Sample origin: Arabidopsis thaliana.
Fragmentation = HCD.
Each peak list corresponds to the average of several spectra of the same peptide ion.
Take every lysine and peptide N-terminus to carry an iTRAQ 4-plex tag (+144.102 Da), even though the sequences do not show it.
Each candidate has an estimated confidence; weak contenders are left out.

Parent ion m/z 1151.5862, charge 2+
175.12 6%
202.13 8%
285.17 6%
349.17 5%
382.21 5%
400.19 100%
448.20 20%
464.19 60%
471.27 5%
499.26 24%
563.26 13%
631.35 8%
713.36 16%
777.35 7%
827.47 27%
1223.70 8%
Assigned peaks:
* 175.12 = y1 +R
* 631.35 = y7
* 827.47 = y9 +PV
* 1223.70 = y13
* 202.13 = b1 +G
* 349.17 = b2 +M(ox)
* 464.19 = b3 +D
* 563.26 = b4 +V
* 777.35 = b6 +VD
* 285.17 = b2-CH4SO
* 400.19 = b3-CH4SO
* 499.26 = b4-CH4SO
* 713.36 = b6-CH4SO
* 382.21 = int GNPL
Candidates, best first:
1. GM(ox)DVVDMGNPLSVPVGGATLGR (highly likely)
Mods: oxidation on M2
Molecular formula: C94[13C]3H164N27[15N]O32S2
Monoisotopic mass: 2301.1579 Da
Protein match: ATP synthase subunit beta, chloroplastic (atpB, P19366)
Organism: Arabidopsis thaliana
Residues whose order the peaks leave open: V5-D6, M7-N9, P10-V13, P14-V15, G16-G21